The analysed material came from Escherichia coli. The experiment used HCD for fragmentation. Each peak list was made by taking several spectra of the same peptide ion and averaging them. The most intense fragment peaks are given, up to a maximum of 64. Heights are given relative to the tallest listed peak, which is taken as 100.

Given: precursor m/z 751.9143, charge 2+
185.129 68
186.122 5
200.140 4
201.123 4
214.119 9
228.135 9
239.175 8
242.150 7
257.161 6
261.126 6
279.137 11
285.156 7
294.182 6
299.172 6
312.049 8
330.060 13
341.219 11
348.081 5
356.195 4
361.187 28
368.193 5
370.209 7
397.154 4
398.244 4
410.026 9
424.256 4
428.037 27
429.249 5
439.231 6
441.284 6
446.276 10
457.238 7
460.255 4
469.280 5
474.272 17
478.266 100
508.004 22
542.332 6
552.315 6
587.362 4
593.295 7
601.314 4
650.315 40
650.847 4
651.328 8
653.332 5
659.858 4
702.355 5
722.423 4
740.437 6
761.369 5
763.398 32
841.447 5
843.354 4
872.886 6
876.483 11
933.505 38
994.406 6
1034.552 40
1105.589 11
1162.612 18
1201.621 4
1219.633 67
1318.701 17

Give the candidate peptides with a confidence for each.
{"ALVGGATGLIGDPSFK": "99%"}

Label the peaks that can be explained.
185.129  b2
214.119  internal-VGG
285.156  internal-VGGA
294.182  y2
341.219  b4
398.244  b5
441.284  a6
460.255  y4-H2O
469.280  b6
478.266  y4
552.315  b7-H2O
593.295  y5
601.314  y13-H2O^2+
650.315  y6
650.847  y14-H2O^2+
651.328  y6 13C
659.858  y14^2+
722.423  b9-H2O
740.437  b9
763.398  y7
876.483  y8
933.505  y9
1034.552  y10
1105.589  y11
1162.612  y12
1201.621  y13-H2O
1219.633  y13
1318.701  y14

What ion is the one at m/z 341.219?
The peak at m/z 341.219 comes from b4, that is, the first 4 residues (ALVG), charge 1+.

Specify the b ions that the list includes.
b2, b4, b5, b6 and b9.